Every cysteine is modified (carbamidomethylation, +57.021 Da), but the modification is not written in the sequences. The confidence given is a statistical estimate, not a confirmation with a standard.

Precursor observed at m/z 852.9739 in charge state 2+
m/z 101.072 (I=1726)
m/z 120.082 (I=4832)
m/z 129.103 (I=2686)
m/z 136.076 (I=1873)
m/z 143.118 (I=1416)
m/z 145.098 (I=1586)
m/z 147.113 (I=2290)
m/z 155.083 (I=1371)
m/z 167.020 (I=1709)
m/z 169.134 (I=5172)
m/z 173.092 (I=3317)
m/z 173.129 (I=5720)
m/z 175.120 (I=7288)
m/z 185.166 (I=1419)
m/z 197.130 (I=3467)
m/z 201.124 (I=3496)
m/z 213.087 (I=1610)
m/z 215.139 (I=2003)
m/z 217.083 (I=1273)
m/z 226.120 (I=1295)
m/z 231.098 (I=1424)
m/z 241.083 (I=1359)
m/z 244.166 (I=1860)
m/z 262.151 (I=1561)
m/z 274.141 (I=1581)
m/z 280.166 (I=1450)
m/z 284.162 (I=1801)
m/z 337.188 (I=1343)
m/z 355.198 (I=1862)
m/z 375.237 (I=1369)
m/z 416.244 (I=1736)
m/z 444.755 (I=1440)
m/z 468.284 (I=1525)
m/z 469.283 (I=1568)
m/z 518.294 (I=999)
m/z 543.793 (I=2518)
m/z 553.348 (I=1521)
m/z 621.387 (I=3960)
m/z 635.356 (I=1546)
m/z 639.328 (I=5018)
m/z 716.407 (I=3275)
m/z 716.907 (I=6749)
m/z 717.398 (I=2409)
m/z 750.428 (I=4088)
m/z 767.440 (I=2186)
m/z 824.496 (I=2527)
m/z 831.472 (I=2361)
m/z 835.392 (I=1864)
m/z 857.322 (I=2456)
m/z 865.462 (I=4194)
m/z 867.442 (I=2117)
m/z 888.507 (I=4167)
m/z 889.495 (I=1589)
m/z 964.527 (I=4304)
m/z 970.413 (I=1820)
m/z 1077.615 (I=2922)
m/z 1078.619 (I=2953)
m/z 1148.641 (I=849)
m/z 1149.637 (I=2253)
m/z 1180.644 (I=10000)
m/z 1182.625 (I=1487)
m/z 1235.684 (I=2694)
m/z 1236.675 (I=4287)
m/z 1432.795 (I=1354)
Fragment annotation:
mz,ion
175.120,y(1) +R
621.387,y(5)
750.428,y(6) +E
865.462,y(7) +D
964.527,y(8) +V
1077.615,y(9) +L
1148.641,y(10) +A
1235.684,y(11) +S
716.407,y(13) 2+ +PV
173.092,b(2) +TA
274.141,b(3) +T
155.083,b(2)-H2O
145.098,a(2)
284.162,int PVS
355.198,int PVSA
468.284,int PVSAL
1078.619,y(9) isotope
Match: TATPVSALVDEPVHIR 0.99
Modified residues: none; Formula: C75H125N21O24; Bond coverage: 10 of 15; Protein match: Bile acid-CoA:amino acid N-acyltransferase (BAAT, Q14032); Taxon: Homo sapiens; Measured neutral mass: 1703.933 Da; Stretches of unproven order: T1-A2, P4-V5, P12-I15

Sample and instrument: The sample analysed here came from Homo sapiens. The sample: method: Q Exactive, LC-MS/MS. These are HCD spectra.